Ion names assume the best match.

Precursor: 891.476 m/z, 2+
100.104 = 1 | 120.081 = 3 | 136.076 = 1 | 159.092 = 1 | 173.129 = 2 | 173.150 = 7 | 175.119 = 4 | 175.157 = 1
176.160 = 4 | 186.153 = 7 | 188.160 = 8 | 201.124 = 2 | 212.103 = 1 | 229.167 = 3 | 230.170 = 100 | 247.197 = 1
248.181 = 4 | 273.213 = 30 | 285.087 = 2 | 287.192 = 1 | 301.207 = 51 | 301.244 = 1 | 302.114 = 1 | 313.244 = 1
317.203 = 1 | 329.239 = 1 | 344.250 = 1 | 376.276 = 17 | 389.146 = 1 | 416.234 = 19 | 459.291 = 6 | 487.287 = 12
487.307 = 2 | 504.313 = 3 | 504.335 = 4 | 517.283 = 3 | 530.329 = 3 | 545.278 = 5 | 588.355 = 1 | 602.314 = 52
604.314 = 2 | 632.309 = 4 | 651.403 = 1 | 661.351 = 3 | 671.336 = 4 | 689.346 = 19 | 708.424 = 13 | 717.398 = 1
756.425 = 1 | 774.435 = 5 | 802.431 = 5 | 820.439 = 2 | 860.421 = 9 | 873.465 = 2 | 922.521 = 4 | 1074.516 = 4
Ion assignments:
- 376.28: y1
- 504.34: y2
- 651.40: y3
- 708.42: y4
- 922.52: y6
- 301.21: b1
- 416.23: b2
- 545.28: b3
- 632.31: b4
- 860.42: b6
- 1074.52: b8
- 487.31: y2-NH3
- 273.21: a1
- 517.28: a3
- 604.31: a4
- 120.08: F immonium
- 230.17: whole tag
Hits: {"[TMT6plex]-ADESLDVDGFQK[TMT6plex]": "99%"}
Modifications: a TMT 6/10/11-plex tag on the N-terminus and a TMT 6/10/11-plex tag on K12
Monoisotopic mass: 1780.9249 Da
Backbone bonds with an ion: 9 of 11
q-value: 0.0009
Order taken from the database: L5-D6, V7-D8

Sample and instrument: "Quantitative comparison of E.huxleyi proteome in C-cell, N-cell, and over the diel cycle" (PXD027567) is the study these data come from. Species of origin: Emiliania huxleyi. The proteins underwent trypsin digestion. MS/MS on Q Exactive HF, fragmentation by HCD.